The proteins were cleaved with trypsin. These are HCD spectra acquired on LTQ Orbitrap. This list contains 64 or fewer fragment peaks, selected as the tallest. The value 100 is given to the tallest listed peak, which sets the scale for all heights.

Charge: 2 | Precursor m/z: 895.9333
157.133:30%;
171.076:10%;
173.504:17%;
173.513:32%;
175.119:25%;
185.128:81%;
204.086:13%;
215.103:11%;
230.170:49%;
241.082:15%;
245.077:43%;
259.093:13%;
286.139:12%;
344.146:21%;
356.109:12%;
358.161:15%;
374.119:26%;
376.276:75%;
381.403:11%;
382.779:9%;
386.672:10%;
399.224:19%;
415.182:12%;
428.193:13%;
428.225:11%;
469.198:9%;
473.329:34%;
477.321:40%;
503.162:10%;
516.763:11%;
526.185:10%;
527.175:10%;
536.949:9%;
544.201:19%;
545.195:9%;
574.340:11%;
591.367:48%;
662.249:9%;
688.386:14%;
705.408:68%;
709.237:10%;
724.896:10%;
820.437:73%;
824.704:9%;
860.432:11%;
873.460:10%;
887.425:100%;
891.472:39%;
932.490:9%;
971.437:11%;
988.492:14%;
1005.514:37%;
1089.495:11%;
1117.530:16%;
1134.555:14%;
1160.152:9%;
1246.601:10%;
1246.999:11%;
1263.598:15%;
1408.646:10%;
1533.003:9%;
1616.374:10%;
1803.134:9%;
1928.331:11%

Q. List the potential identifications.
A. LAVDEEENADNNTK[TMT6plex] - almost certain, 99%

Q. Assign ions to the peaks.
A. a(2) (157.133) | b(2) (185.128) | internal-VD (215.103) | whole tag (230.170) | internal-EE-H2O (241.082) | internal-DE (245.077) | internal-EE (259.093) | internal-AVD (286.139) | internal-VDE (344.146) | internal-DEE-H2O (356.109) | internal-DEE (374.119) | y(1) (376.276) | b(4) (399.224) | internal-AVDE (415.182) | y(2) (477.321) | internal-DEEE (503.162) | y(3)-NH3 (574.340) | y(3) (591.367) | y(4)-NH3 (688.386) | y(4) (705.408) | y(5) (820.437) | y(6)-H2O (873.460) | prec-NH3²⁺ (887.425) | y(6) (891.472) | b(9) (971.437) | y(7)-NH3 (988.492) | y(7) (1005.514) | y(8)-NH3 (1117.530) | y(8) (1134.555) | y(9) (1263.598)

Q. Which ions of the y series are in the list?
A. y1, y2, y3, y4, y5, y6, y7, y8 and y9.

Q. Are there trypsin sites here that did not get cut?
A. None.

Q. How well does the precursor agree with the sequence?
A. The m/z calculates to 895.9339, so the error is -0.7 ppm.